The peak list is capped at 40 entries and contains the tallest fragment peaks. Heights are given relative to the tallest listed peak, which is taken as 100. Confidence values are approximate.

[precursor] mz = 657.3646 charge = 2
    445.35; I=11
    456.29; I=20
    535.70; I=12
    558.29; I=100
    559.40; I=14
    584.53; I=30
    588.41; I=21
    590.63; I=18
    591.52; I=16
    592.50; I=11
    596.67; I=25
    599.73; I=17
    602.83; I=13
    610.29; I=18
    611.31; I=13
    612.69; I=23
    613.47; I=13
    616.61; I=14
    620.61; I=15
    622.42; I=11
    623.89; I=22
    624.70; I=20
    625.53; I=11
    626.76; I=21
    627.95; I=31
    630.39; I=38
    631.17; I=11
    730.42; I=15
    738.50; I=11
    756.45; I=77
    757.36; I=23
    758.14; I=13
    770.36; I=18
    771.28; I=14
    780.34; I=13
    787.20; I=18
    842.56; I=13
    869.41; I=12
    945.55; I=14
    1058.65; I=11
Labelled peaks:
445.35  y4
558.29  y5
730.42  y7
945.55  y9
1058.65  y10
456.29  b4
584.53  b5
756.45  b7
738.50  b7-H2O
559.40  y5 13C
757.36  b7 13C
Sequence: VRLSQGDIAQAR
Match confidence: firm
Mods: none | Formula: C54H96N20O18 | Precursor error: -4.9 ppm | Protein match: Metalloendopeptidase (TLL2, F1MF35)

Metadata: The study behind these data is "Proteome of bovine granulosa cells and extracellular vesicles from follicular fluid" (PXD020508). The sample analysed here came from Bos taurus. The sample: material: follicular fluid extracellular vesicles; setting: small antral follicles 3-6 mm; extract: SDS-PAGE 10 bands, in-gel trypsin digest. The enzyme used for digestion was trypsin. Run on LTQ Orbitrap Velos. Fragments were measured at unit resolution, so match them within 0.5 m/z.